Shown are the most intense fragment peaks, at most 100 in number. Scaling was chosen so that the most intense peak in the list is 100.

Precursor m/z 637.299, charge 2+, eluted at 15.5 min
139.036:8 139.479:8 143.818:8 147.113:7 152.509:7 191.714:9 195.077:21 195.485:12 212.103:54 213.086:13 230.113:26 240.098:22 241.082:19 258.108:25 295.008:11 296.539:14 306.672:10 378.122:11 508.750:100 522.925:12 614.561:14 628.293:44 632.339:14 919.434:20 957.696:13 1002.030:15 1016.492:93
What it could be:
* QEPGSEEEIQK (highly likely)
Molecular formula: C52H84N14O23
Monoisotopic mass: 1272.5834 Da
Intensity explained: 59%
Bond coverage: 3 of 10
From protein: Glutathione peroxidase (THSYN_12240, A0A2K8U7Y0)
Protein positions: 99-109
Fragment annotation: 147.11 is y1 | 919.43 is y8 | 1016.49 is y9 | 508.75 is y9++ | 258.11 is b2 | 240.10 is b2-H2O | 241.08 is b2-NH3 | 230.11 is a2 | 628.29 is prec-H2O++

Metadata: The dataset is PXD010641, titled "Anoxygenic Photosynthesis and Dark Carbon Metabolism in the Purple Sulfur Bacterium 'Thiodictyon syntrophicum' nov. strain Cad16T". The specimen is from Candidatus Thiodictyon syntrophicum str. Cad16. Sample details: strain: Cad16T; genome: GCA_002813775.1; material: cells from in situ dialysis bag culture; medium: autotrophic Pfennig's medium II; setting: Lake Cadagno chemocline, in situ. enzyme=trypsin. MS2 spectra: HCD, acquired on Q Exactive.